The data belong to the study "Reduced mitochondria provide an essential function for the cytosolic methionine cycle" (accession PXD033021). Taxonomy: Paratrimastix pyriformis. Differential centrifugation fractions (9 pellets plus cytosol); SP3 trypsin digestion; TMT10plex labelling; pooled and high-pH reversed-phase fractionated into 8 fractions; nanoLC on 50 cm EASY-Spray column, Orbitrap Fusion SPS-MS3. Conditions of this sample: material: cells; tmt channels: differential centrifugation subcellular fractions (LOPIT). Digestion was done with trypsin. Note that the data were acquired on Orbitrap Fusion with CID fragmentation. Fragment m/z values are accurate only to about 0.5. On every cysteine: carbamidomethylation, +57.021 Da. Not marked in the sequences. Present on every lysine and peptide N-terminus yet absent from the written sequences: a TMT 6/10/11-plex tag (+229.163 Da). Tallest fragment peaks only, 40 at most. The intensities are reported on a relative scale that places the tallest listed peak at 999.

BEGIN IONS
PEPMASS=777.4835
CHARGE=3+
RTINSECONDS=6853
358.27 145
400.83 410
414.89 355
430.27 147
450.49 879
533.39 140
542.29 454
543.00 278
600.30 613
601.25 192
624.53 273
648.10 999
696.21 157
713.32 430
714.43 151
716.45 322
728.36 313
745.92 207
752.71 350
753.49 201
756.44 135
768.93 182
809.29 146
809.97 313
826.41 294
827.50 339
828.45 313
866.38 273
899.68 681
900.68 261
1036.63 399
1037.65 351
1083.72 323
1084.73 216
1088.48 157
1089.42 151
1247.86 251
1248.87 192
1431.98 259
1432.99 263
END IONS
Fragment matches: y4 (430.27), y6 (600.30), y7 (713.32), y8 (826.41), y10 (1036.63), y12 (1247.86), y12(2+) (624.53), y14 (1431.98), y14(2+) (716.45), b3(2+) (358.27), b4(2+) (414.89), b5 (899.68), b5(2+) (450.49), b7 (1083.72), b7(2+) (542.29), b9(2+) (648.10), b11(2+) (752.71), b12(2+) (809.97), b13(2+) (866.38), b10(2+) or y7-NH3 (696.21), y6 iso1 (601.25), y7 iso1 (714.43), b5 iso1 (900.68), b7 iso1 (1084.73), y12 iso1 (1248.87), y14 iso1 (1432.99)
Best hit: KAGLAPSPNPLLLGLSPAR (prob. 0.99)
Elemental formula: C101[13C]8H186N26[15N]2O27 | Monoisotopic mass: 2329.4251 Da | Intensity explained: 73% | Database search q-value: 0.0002 | Taxon: Paratrimastix pyriformis | Precursor neutral mass: 2329.429 Da | Order taken from the database: K1-G3, P6-S7, P8-N9, P10-L11, G14-L15, S16-R19